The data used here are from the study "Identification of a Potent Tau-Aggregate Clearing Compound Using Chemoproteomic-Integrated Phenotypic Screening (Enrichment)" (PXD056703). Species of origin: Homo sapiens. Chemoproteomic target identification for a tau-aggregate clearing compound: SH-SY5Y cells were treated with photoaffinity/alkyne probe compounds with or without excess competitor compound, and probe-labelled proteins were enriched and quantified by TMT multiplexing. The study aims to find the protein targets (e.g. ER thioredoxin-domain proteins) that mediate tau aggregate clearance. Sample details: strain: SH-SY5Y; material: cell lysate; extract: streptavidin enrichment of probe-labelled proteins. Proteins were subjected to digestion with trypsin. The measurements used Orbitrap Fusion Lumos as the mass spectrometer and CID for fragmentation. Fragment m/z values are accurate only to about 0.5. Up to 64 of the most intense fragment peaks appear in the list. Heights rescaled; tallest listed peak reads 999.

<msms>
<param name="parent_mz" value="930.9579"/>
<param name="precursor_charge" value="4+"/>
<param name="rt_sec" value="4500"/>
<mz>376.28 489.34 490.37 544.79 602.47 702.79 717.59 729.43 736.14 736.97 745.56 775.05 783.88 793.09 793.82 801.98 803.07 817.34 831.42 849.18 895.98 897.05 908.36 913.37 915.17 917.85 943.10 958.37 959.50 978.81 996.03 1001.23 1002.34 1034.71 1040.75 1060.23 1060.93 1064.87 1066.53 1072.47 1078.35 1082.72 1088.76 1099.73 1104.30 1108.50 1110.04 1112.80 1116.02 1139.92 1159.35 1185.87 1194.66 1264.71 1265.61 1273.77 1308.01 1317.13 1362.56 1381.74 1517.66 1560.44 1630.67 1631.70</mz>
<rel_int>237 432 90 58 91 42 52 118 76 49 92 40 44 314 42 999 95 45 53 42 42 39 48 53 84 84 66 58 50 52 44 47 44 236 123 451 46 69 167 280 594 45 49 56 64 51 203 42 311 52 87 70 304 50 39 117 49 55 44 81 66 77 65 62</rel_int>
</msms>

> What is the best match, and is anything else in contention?
- AAGSPSSSDQDEK(tmt)LPGQDESTAGTSEQNDILK(tmt), confident

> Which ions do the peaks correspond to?
y1 = 376.28; y2 = 489.34; y3 = 602.47; y4 = 717.59; y5 = 831.42; y7 = 1088.76; y7++ = 544.79; y18++ = 1060.23; b13++ = 745.56; b14++ = 801.98; b17++ = 943.10; b20++ = 1108.50; b21++ = 1159.35; b22++ = 1194.66; b24++ = 1273.77; b25++ = 1317.13; b26++ = 1381.74; b29++ = 1560.44; b14-H2O++ = 793.09; b24-H2O++ = 1264.71; y26-H2O+++ or b30+++ = 1078.35; y2 M+1 = 490.37

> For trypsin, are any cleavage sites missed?
1 missed, following K13.